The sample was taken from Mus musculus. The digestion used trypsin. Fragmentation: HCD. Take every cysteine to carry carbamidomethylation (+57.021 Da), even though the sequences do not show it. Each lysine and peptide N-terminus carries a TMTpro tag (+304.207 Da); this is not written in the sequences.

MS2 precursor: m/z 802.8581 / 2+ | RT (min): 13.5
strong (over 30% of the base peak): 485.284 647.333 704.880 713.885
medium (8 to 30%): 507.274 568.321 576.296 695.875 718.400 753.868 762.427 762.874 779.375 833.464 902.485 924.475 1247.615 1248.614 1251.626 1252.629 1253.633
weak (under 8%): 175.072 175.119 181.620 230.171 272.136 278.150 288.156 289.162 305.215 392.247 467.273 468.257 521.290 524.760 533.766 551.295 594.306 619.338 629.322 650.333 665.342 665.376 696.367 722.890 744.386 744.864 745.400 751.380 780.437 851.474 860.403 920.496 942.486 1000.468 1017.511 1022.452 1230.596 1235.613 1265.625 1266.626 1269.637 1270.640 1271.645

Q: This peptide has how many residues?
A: A total of 11 residues.

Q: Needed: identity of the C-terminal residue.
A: R, arginine.

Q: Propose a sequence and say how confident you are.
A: SDS[+79.9663]APPT[+79.9663]PVNR - almost certain

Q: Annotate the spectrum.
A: 175.119 y(1) | 272.136 y(2)-NH3 | 289.162 y(2) | 305.215 cleaved tag | 392.247 b(1) | 467.273 y(4)-H2O | 468.257 y(4)-NH3 | 485.284 y(4) | 507.274 b(2) | 568.321 y(5)-H3PO4 | 576.296 b(3)-H3PO4 | 647.333 b(4)-H3PO4 | 665.376 y(6)-H3PO4 | 744.386 b(5)-H3PO4 | 753.868 parent-H3PO4++ | 762.427 y(7)-H3PO4 | 833.464 y(8)-H3PO4 | 860.403 y(7) | 1000.468 y(9)-H3PO4 | 1022.452 b(7)-H3PO4